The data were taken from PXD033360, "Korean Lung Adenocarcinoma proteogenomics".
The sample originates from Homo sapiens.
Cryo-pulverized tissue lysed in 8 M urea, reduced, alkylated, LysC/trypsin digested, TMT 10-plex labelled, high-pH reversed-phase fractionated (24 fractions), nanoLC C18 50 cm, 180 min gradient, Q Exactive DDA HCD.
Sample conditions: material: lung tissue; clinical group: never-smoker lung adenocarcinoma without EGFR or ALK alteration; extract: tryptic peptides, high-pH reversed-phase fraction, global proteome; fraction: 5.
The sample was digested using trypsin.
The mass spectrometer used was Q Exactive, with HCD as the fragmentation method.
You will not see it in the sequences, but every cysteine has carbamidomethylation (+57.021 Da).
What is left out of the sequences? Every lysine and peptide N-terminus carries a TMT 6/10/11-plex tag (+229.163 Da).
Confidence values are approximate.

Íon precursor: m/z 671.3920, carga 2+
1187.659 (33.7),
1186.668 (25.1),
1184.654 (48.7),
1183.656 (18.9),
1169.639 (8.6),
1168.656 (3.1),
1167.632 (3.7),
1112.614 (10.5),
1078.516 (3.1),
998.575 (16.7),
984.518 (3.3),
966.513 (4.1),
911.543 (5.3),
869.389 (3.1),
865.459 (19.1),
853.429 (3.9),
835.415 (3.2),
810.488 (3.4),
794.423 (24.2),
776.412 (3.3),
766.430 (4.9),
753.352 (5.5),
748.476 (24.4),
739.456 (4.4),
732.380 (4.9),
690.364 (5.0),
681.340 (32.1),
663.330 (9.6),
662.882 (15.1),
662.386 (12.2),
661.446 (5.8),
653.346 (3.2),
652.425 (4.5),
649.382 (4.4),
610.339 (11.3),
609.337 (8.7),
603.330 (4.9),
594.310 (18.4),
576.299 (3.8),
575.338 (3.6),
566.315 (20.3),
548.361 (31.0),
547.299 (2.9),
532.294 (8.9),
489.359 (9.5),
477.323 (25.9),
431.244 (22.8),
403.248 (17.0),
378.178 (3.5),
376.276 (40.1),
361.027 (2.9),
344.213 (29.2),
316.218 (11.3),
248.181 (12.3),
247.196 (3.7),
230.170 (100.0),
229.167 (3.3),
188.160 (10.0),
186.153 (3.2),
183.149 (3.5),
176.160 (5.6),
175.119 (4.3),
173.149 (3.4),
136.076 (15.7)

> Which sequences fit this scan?
NSYSIATK - 99%

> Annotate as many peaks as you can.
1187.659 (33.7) [unknown],
1186.668 (25.1) [unknown],
1184.654 (48.7) [unknown],
1183.656 (18.9) [unknown],
1169.639 (8.6) [unknown],
1168.656 (3.1) [unknown],
1167.632 (3.7) [unknown],
1112.614 (10.5) [unknown],
1078.516 (3.1) [unknown],
998.575 (16.7) [y7],
984.518 (3.3) [unknown],
966.513 (4.1) [b7],
911.543 (5.3) [y6],
869.389 (3.1) [unknown],
865.459 (19.1) [b6],
853.429 (3.9) [unknown],
835.415 (3.2) [unknown],
810.488 (3.4) [unknown],
794.423 (24.2) [b5],
776.412 (3.3) [b5-H2O],
766.430 (4.9) [a5],
753.352 (5.5) [unknown],
748.476 (24.4) [y5],
739.456 (4.4) [unknown],
732.380 (4.9) [unknown],
690.364 (5.0) [unknown],
681.340 (32.1) [b4],
663.330 (9.6) [b4-H2O],
662.882 (15.1) [parent-NH3^2+],
662.386 (12.2) [parent-H2O^2+],
661.446 (5.8) [y4],
653.346 (3.2) [a4],
652.425 (4.5) [unknown],
649.382 (4.4) [unknown],
610.339 (11.3) [unknown],
609.337 (8.7) [unknown],
603.330 (4.9) [unknown],
594.310 (18.4) [b3],
576.299 (3.8) [b3-H2O],
575.338 (3.6) [unknown],
566.315 (20.3) [a3],
548.361 (31.0) [y3],
547.299 (2.9) [unknown],
532.294 (8.9) [unknown],
489.359 (9.5) [unknown],
477.323 (25.9) [y2],
431.244 (22.8) [b2],
403.248 (17.0) [a2],
378.178 (3.5) [unknown],
376.276 (40.1) [y1],
361.027 (2.9) [unknown],
344.213 (29.2) [b1],
316.218 (11.3) [a1],
248.181 (12.3) [unknown],
247.196 (3.7) [unknown],
230.170 (100.0) [cleaved tag],
229.167 (3.3) [unknown],
188.160 (10.0) [unknown],
186.153 (3.2) [unknown],
183.149 (3.5) [unknown],
176.160 (5.6) [unknown],
175.119 (4.3) [unknown],
173.149 (3.4) [unknown],
136.076 (15.7) [immonium Y]

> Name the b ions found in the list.
b1, b2, b3, b4, b5, b6 and b7.

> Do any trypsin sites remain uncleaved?
No, none.

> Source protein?
Adhesion G protein-coupled receptor F5 (ADGRF5, Q8IZF2), residues 551 to 558.